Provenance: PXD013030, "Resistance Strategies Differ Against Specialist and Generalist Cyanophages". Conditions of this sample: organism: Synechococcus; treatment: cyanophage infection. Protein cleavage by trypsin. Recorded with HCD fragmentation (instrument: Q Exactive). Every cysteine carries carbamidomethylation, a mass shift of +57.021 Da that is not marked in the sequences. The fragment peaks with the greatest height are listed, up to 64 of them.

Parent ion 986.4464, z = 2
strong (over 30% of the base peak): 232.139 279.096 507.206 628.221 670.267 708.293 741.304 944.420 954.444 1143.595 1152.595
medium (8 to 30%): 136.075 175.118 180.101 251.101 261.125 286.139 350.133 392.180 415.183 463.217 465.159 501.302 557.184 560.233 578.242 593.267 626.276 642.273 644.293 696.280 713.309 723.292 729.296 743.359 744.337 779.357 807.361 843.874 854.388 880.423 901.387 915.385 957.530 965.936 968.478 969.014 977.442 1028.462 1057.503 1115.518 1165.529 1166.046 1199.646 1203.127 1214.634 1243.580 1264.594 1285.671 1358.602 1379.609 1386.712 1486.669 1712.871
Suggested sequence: AVDEAGADWIHVDVM[+15.9949]DGR [99%]
Modified residues: oxidation on M15
Chemical formula: C83H126N24O30S
Theoretical neutral mass: 1970.8792 Da
Bond coverage: 13 of 17
Neutral mass: 1970.878 Da
Marked peaks: 175.118 -> y1, 232.139 -> y2, 286.139 -> b3, 415.183 -> b4, 593.267 -> y5, 644.293 -> y6-CH4SO, 708.293 -> y6, 729.296 -> b8, 743.359 -> y7-CH4SO, 779.357 -> y14²⁺, 807.361 -> y7, 843.874 -> y15²⁺, 880.423 -> y8-CH4SO, 901.387 -> y16²⁺, 915.385 -> b9, 944.420 -> y8, 954.444 -> p-CH4SO²⁺, 977.442 -> p-H2O²⁺, 1028.462 -> b10, 1057.503 -> y9, 1165.529 -> b11, 1243.580 -> y10, 1264.594 -> b12, 1358.602 -> y11, 1379.609 -> b13, 1486.669 -> y13